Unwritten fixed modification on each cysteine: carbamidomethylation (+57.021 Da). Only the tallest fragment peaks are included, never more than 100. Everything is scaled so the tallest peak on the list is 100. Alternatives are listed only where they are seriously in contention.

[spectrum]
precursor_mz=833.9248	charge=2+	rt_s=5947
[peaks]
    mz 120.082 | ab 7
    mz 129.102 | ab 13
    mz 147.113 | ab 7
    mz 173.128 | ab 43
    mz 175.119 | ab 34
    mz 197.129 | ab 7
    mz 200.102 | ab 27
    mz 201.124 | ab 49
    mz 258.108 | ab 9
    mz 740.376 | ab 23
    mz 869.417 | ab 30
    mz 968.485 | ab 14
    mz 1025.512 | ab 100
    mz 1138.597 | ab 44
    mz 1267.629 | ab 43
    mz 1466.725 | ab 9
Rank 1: SLAQELGVEAMSLYR
Chance of being right: 0.99
Modifications: none | Theoretical neutral mass: 1665.8396 Da | Precursor error: -2.7 ppm | Share of listed intensity explained: 93% | Cleavages seen: 8 of 14 | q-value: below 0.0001 | Measured neutral mass: 1665.835 Da | Stretches of unproven order: S1-L2, A3-Q4, A10-Y14
What each peak is: [(1025.51, "y(9)"), (201.12, "b(2)"), (1138.60, "y(10)"), (173.13, "a(2)"), (1267.63, "y(11)"), (175.12, "y(1)"), (869.42, "y(7)"), (200.10, "AQ internal"), (740.38, "y(6)"), (968.49, "y(8)"), (1466.73, "y(13)"), (258.11, "QE internal")]

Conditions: The sample material stems from Microbacterium sp. Sample conditions: strain: HG3. Enzymatic digestion was performed using trypsin. Tandem mass spectra were obtained on Q Exactive HF.